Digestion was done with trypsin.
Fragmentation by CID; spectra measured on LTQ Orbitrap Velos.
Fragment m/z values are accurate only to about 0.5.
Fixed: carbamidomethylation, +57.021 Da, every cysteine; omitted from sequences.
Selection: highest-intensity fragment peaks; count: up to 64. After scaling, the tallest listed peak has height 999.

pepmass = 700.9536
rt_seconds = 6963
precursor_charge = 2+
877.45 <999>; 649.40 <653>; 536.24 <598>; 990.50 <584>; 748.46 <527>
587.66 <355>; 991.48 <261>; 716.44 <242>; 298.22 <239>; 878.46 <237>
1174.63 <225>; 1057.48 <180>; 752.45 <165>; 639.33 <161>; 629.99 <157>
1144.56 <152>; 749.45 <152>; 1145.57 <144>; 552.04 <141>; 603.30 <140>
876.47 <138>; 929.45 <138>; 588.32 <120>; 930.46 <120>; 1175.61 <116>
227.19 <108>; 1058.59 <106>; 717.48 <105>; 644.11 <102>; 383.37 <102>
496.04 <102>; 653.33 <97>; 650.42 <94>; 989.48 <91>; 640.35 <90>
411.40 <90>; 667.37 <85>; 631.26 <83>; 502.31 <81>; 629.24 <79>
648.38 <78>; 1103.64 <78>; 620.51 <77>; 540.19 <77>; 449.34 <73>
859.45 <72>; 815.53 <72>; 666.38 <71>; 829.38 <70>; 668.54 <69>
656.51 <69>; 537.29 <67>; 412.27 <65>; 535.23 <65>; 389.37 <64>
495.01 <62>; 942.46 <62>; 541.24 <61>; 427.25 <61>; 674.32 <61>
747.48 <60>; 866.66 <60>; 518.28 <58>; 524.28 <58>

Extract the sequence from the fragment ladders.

The precursor sits at m/z 700.9536 with charge 2+, so the neutral mass is 1399.893 Da.

y series, read from the C-terminus, starting from water plus a proton (19.018):
y 449.34: +430.32 = a gap that this step does not resolve
y 536.24: +86.90 = S
y 649.40: +113.16 = L/I
y 748.46: +99.06 = V
y 877.45: +128.99 = E
y 990.50: +113.05 = L/I
y 1103.64: +113.14 = L/I
y 1174.63: +70.99 = A
Difference between MH+ and the last y ion: 226.27 = a gap consistent with E + P, or L/I + L/I

Series: b; read from: N-terminus; start: a proton (1.007):
b2 227.19: +226.18 = a gap consistent with E + P, or L/I + L/I
b3 298.22: +71.03 = A
b5 524.28: +226.06 = a gap consistent with E + P, or L/I + L/I
b6 653.33: +129.05 = E
b7 752.45: +99.12 = V

The steps fix (226.18 Da)ALLEVLS(430.32 Da), where a mass stands for residues that they leave open. Mass does not tell L from I, so L stands for either.

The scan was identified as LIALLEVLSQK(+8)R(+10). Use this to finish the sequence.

Gap 226.18 -> LI (226.168)
Gap 430.32 -> QK(+8)R(+10) (430.277)
The whole peptide comes to 1399.888 Da, against 1399.893 measured.

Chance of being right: 99%
Marked peaks: 227.19 -> b2, 298.22 -> b3, 449.34 -> y3, 496.04 -> y8++, 518.28 -> y4-H2O, 524.28 -> b5, 536.24 -> y4, 537.29 -> y4 M+1, 587.66 -> y10++, 631.26 -> y5-H2O, 649.40 -> y5, 650.42 -> y5 M+1, 653.33 -> b6, 748.46 -> y6, 749.45 -> y6 M+1, 752.45 -> b7, 859.45 -> y7-H2O, 877.45 -> y7, 878.46 -> y7 M+1, 990.50 -> y8, 991.48 -> y8 M+1, 1103.64 -> y9, 1174.63 -> y10, 1175.61 -> y10 M+1